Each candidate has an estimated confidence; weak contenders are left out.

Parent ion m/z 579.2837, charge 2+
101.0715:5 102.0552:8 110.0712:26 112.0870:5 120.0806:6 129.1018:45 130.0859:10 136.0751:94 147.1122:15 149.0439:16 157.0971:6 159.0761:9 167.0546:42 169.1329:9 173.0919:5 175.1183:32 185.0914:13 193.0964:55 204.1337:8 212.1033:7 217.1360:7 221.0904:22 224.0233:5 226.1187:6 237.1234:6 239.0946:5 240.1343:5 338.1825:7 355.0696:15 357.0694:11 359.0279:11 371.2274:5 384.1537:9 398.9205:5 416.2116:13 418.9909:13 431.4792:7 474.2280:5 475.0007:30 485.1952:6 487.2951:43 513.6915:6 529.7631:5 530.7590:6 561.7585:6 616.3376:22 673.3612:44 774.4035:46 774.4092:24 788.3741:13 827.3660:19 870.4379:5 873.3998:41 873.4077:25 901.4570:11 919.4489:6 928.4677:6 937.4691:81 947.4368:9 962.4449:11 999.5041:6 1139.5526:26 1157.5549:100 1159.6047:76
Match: GYYTGEPSKR
Probability: 99%
Other possibilities: none
Chemical formula: C51H76N14O17; Theoretical neutral mass: 1156.5513 Da; Precursor mass error: +1.3 ppm; Intensity explained: 44%; Backbone bonds with an ion: 6 of 9; Protein: Glutathione S-transferase 3, mitochondrial (MGST3, O14880); Protein's organism: Homo sapiens
Fragment assignments: {"102.0552": "Imm-E", "112.0870": "Imm-R-NH3", "136.0751": "Imm-Y", "175.1183": "y(1)", "193.0964": "a(2)", "221.0904": "b(2)", "384.1537": "b(3)", "485.1952": "b(4)", "487.2951": "y(4)", "616.3376": "y(5)", "673.3612": "y(6)", "774.4092": "y(7)", "919.4489": "y(8)-H2O", "937.4691": "y(8)", "1157.5549": "prec"}

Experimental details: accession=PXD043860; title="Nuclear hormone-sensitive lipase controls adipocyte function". The sample was obtained from Homo sapiens. The study asks how nuclear hormone-sensitive lipase (HSL) controls adipocyte function, including which nuclear proteins HSL interacts with. Proteomics was used to identify HSL protein-protein interaction partners in adipocytes. The peptides come from proteins digested with trypsin. Analysis was carried out on Q Exactive. The software merged each recognised isotope cluster into one peak at charge 1.